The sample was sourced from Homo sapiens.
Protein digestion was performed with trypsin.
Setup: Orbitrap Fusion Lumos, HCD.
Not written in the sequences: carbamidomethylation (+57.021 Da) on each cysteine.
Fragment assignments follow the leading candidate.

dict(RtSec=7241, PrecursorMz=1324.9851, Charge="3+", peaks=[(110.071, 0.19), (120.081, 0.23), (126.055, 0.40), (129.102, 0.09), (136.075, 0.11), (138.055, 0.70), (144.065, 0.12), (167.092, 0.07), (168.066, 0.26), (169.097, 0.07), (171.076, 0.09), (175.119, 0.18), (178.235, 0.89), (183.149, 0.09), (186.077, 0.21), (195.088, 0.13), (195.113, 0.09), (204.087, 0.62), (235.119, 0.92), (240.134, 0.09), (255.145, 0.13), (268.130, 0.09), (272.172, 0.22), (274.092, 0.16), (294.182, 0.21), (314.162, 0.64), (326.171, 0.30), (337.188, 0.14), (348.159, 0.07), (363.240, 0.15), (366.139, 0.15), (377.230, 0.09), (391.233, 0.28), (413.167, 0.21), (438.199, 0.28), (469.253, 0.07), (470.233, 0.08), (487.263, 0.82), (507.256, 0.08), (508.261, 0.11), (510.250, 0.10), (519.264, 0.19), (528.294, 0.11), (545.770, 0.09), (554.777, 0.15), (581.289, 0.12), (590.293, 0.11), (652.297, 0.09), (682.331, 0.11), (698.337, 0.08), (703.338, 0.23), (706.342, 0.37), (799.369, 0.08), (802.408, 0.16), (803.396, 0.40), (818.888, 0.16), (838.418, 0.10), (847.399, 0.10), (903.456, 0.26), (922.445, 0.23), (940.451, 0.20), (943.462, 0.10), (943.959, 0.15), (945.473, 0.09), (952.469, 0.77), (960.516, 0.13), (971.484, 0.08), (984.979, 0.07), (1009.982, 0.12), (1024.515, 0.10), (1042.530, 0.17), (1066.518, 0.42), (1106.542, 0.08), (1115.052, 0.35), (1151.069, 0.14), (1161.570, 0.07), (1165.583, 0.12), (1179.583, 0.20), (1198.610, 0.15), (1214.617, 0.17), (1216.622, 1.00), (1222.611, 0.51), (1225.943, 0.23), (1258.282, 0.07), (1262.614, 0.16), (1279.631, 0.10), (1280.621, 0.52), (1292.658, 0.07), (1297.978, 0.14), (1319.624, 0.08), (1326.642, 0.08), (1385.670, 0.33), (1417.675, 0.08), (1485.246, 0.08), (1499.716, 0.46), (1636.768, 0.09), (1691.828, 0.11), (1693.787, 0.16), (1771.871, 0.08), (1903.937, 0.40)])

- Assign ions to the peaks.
  175.119 [y1]; 272.172 [y2]; 487.263 [y4]; 703.338 [y6]; 802.408 [y7]; 903.456 [y8]; 1066.518 [y9]; 1165.583 [y10]; 1222.611 [y11]; 1385.670 [y12]; 1499.716 [y13]; 1636.768 [y14]; 818.888 [y14(2+)]; 1693.787 [y15]; 847.399 [y15(2+)]; 1903.937 [y17]; 952.469 [y17(2+)]; 1009.982 [y18(2+)]; 1115.052 [y20(2+)]; 1280.621 [y23(2+)]; 235.119 [b2]; 528.294 [b5]; 940.451 [b9]; 554.777 [b11(2+)]; 1179.583 [b12]; 590.293 [b12(2+)]; 1326.642 [b13]; 255.145 [y2-NH3]; 469.253 [y4-H2O]; 470.233 [y4-NH3]; 943.462 [y17-H2O(2+)]; 943.959 [y17-NH3(2+)]; 1106.542 [y20-NH3(2+)]; 1198.610 [y22-NH3(2+)]; 314.162 [b3-H2O]; 922.445 [b9-H2O]; 510.250 [b10-H2O(2+)]; 545.770 [b11-H2O(2+)]; 1161.570 [b12-H2O]; 581.289 [b12-H2O(2+)]; 698.337 [b14-H2O(2+)]; 167.092 [internal-GH-CO]; 169.097 [internal-PA]; 195.088 [internal-GH]; 195.113 [internal-PP]; 240.134 [internal-PAA]; 294.182 [internal-PPV]; 326.171 [internal-PLD]; 348.159 [internal-SM[+15.9949]L]; 391.233 [internal-PPPV]; 413.167 [internal-PAED]; 682.331 [internal-PLGHNY]; 110.071 [H immonium]; 120.081 [F immonium]; 136.075 [Y immonium]

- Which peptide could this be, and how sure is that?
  {"HPPPVPAEDPAAFSM[+15.9949]LAPLDPLGHNYGVYTVTDQSPR": "firm"}